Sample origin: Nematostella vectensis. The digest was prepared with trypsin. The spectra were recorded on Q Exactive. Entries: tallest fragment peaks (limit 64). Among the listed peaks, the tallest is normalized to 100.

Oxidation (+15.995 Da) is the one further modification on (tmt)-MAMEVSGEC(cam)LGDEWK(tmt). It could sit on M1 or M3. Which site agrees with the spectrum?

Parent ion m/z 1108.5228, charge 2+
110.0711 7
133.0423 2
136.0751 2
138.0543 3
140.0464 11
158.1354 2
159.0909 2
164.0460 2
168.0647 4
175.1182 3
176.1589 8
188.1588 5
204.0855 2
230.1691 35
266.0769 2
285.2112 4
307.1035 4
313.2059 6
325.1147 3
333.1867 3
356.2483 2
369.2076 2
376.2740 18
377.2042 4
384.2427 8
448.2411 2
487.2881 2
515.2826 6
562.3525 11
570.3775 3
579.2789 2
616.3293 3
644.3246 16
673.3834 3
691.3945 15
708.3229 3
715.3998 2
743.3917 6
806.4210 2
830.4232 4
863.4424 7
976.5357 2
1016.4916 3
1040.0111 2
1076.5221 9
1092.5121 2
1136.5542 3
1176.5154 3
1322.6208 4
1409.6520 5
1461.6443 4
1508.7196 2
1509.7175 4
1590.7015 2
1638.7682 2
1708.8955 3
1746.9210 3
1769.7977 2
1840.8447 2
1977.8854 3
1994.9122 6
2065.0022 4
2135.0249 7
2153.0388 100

Ion(s) b1 at 377.2042 and b2 at 448.2411: match for M1, no match for M3. The answer is M1, corresponding to (tmt)-M(ox)AMEVSGEC(cam)LGDEWK(tmt).

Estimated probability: 99%
Peaks accounted for: imm C(cam) 133.0423, imm W 159.0909, whole tag 230.1691, y1 376.2740, b1 377.2042, b2-64 384.2427, b2 448.2411, b3-64 515.2826, y2 562.3525, b3 579.2789, b4-64 644.3246, y3-18 673.3834, y3 691.3945, b4 708.3229, b5-64 743.3917, y4 806.4210, b6-64 830.4232, y5 863.4424, b8-64 1016.4916, p-64^2 1076.5221, y7 1136.5542, b9-64 1176.5154, y9 1322.6208, y10 1409.6520, b12-64 1461.6443, y11 1508.7196, b13-64 1590.7015